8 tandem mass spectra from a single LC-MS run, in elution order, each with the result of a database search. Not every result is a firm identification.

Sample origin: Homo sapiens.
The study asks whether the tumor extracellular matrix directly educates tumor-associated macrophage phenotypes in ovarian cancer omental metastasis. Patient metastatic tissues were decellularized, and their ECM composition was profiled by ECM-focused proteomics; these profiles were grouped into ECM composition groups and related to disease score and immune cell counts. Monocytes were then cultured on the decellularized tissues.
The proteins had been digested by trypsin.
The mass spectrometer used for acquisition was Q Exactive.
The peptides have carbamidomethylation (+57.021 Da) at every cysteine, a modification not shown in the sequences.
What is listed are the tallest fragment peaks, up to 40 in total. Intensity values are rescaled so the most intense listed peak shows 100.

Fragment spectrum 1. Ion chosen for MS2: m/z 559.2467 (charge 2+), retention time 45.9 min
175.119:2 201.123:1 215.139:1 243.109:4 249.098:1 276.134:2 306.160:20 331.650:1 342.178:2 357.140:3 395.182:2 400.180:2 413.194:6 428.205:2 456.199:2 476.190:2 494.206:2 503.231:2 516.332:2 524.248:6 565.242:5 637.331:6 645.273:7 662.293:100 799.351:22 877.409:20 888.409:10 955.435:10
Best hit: [Carbamyl]-FQHPGSDMR
Chance of being right: 85%
Lower-ranked matches: none of these (prob. 15%)
Labelled peaks: 175.12: y1, 306.16: y2, 565.24: y5, 662.29: y6, 331.65: y6++, 799.35: y7, 400.18: y7++, 456.20: b3, 645.27: y6-NH3, 428.21: a3, 357.14: int(PGSD)

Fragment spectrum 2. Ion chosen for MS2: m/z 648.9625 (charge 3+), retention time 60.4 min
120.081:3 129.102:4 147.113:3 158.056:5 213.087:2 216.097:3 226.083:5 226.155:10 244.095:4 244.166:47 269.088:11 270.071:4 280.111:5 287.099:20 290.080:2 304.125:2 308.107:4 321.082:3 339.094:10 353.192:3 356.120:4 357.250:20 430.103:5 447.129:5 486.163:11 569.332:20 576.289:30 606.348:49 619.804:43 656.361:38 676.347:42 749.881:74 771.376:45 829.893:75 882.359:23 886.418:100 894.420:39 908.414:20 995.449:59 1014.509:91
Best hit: [Carbamyl]-NECFLSHKDDSPDLPK
Chance of being right: 60%
Lower-ranked matches: none of these (prob. 40%)
Labelled peaks: 147.11: y1, 244.17: y2, 357.25: y3, 569.33: y5, 656.36: y6, 886.42: y8, 1014.51: y9, 576.29: y10++, 619.80: y11++, 676.35: y12++, 749.88: y13++, 829.89: y14++, 894.42: y15++, 158.06: b1, 287.10: b2, 447.13: b3, 129.10: y1-H2O, 226.16: y2-H2O, 269.09: b2-H2O, 270.07: b2-NH3, 430.10: b3-NH3, 213.09: int(PD), 280.11: int(CF-CO), 290.08: int(EC), 308.11: int(CF), 353.19: int(SHK), 120.08: Imm-F

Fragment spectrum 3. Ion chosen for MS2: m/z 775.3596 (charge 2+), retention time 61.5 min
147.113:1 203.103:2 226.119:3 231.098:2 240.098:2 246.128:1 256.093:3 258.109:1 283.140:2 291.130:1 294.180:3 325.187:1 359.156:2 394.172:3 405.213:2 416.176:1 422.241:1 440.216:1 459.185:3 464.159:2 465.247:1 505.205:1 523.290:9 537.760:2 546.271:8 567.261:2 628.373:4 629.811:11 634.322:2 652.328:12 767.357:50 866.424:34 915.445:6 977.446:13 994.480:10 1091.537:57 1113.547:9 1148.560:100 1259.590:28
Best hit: [Carbamyl]-TEQGPQVDETQFK
Chance of being right: 90%
Lower-ranked matches: n/a
Labelled peaks: 147.11: y1, 294.18: y2, 422.24: y3, 523.29: y4, 652.33: y5, 767.36: y6, 866.42: y7, 994.48: y8, 1091.54: y9, 546.27: y9++, 1148.56: y10, 459.19: b4, 405.21: y3-NH3, 634.32: y5-H2O, 977.45: y8-NH3, 537.76: y9-NH3++, 1259.59: y11-NH3, 629.81: y11-H2O++, 256.09: b2-H2O, 203.10: int(ET-CO), 226.12: int(PQ), 231.10: int(ET), 240.10: int(EQ-H2O), 258.11: int(EQ), 283.14: int(QGP), 325.19: int(PQV), 359.16: int(ETQ), 440.22: int(PQVD)

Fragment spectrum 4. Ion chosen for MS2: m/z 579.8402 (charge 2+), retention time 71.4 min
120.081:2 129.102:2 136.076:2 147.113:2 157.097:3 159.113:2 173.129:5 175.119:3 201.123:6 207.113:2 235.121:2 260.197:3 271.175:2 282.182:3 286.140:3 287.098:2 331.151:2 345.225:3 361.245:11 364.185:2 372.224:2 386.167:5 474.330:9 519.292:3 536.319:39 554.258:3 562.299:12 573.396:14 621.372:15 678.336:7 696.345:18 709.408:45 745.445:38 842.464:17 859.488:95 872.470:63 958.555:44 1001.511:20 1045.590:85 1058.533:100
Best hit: ISVNGDVITIK
Chance of being right: 99%
Lower-ranked matches: n/a
Labelled peaks: 147.11: y1, 260.20: y2, 361.25: y3, 474.33: y4, 573.40: y5, 745.45: y7, 859.49: y8, 958.56: y9, 1045.59: y10, 201.12: b2, 129.10: y1-H2O, 842.46: y8-NH3, 282.18: b3-H2O, 173.13: a2, 287.10: int(NGD), 386.17: int(VNGD)

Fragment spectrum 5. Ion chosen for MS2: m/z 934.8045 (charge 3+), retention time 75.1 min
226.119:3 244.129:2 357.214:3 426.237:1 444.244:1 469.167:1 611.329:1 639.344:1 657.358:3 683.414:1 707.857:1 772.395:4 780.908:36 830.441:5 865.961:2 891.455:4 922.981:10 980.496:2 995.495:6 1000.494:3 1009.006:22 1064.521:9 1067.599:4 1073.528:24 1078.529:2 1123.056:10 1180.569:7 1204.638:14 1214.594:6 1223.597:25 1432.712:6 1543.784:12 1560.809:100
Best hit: [Carbamyl]-SLLSNVEGDNAVPMQHNNRPTQPLK
Chance of being right: 90%
Lower-ranked matches: n/a
Labelled peaks: 683.41: y6, 1067.60: y9, 1560.81: y13, 780.91: y13++, 830.44: y14++, 865.96: y15++, 922.98: y16++, 980.50: y17++, 1009.01: y18++, 1073.53: y19++, 1123.06: y20++, 891.46: y24+++, 244.13: b2, 357.21: b3, 444.24: b4, 657.36: b6, 1543.78: y13-NH3, 772.40: y13-NH3++, 1000.49: y18-NH3++, 1064.52: y19-H2O++, 226.12: b2-H2O, 426.24: b4-H2O, 639.34: b6-H2O

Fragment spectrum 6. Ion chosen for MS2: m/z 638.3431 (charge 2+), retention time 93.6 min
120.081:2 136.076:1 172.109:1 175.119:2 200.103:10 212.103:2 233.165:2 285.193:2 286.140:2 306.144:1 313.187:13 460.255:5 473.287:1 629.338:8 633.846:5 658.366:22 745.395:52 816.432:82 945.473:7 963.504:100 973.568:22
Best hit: [Carbamyl]-GVLFASGQNLAR
Chance of being right: 85%
Lower-ranked matches: none of these (prob. 15%)
Labelled peaks: 175.12: y1, 473.29: y4, 658.37: y6, 745.40: y7, 816.43: y8, 963.50: y9, 200.10: b2, 313.19: b3, 460.26: b4, 172.11: a2, 285.19: a3, 629.34: prec-H2O++, 306.14: int(FAS), 120.08: Imm-F

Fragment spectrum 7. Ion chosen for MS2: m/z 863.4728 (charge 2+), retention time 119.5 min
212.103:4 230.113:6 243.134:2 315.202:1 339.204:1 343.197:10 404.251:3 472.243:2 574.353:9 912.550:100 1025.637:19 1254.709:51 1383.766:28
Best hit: [Carbamyl]-SVLEGGDIPLQGLSGLK
Chance of being right: 40%
Lower-ranked matches: none of these (prob. 60%)
Labelled peaks: 404.25: y4, 574.35: y6, 912.55: y9, 1025.64: y10, 1254.71: y13, 1383.77: y14, 230.11: b2, 343.20: b3, 472.24: b4, 212.10: b2-H2O, 315.20: a3, 243.13: int(LE), 339.20: int(PLQ)

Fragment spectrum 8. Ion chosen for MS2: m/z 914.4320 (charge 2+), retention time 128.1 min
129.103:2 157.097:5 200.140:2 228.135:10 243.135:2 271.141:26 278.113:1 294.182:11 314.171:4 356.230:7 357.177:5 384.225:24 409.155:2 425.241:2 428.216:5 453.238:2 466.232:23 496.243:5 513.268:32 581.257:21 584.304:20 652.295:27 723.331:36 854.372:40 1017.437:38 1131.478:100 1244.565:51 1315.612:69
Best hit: [Carbamyl]-LNLEAINYMAADGDFK
Chance of being right: 80%
Lower-ranked matches: none of these (prob. 20%)
Labelled peaks: 294.18: y2, 466.23: y4, 581.26: y5, 652.30: y6, 723.33: y7, 854.37: y8, 1017.44: y9, 1131.48: y10, 1244.57: y11, 1315.61: y12, 157.10: b1, 271.14: b2, 384.23: b3, 513.27: b4, 584.30: b5, 496.24: b4-NH3, 129.10: a1, 356.23: a3, 200.14: int(NL-CO), 228.14: int(NL), 243.14: int(LE), 278.11: int(NY), 314.17: int(LEA), 357.18: int(NLE), 409.16: int(NYM), 428.22: int(NLEA)